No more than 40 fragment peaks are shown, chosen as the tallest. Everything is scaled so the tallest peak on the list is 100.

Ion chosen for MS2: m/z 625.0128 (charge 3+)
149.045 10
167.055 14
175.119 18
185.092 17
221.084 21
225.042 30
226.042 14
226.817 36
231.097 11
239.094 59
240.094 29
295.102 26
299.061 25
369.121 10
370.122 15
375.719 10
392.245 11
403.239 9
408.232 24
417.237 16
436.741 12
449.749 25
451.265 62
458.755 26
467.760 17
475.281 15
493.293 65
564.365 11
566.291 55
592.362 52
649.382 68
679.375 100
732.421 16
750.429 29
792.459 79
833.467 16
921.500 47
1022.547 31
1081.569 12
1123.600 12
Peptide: (+304.21)-STVGTTTEIIDYLR
Certainty: near certain, 99%
Other candidates: n/a
Mods: a TMTpro tag on the N-terminus | Elemental formula: C76[13C]7H138N18[15N]2O28 | Theoretical neutral mass: 1872.0165 Da | Precursor error: +0.0 ppm | Share of listed intensity explained: 61% | Measured neutral mass: 1872.017 Da | Residues the ladder does not order: Y12-L13
Assigned peaks:
149.045 10 unassigned
167.055 14 unassigned
175.119 18 y1
185.092 17 unassigned
221.084 21 unassigned
225.042 30 unassigned
226.042 14 unassigned
226.817 36 unassigned
231.097 11 internal-TE
239.094 59 unassigned
240.094 29 unassigned
295.102 26 unassigned
299.061 25 unassigned
369.121 10 unassigned
370.122 15 unassigned
375.719 10 unassigned
392.245 11 b1
403.239 9 unassigned
408.232 24 unassigned
417.237 16 unassigned
436.741 12 unassigned
449.749 25 unassigned
451.265 62 y3
458.755 26 unassigned
467.760 17 unassigned
475.281 15 b2-H2O
493.293 65 b2
564.365 11 a3
566.291 55 y4
592.362 52 b3
649.382 68 b4
679.375 100 y5
732.421 16 b5-H2O
750.429 29 b5
792.459 79 y6
833.467 16 b6-H2O
921.500 47 y7
1022.547 31 y8
1081.569 12 b8
1123.600 12 y9

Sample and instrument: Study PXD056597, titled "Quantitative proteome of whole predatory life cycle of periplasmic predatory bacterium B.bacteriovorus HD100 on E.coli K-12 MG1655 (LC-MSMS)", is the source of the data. Origin (species): Bdellovibrio bacteriovorus HD100. Digestion was done with trypsin. Acquisition instrument: Orbitrap Fusion Lumos.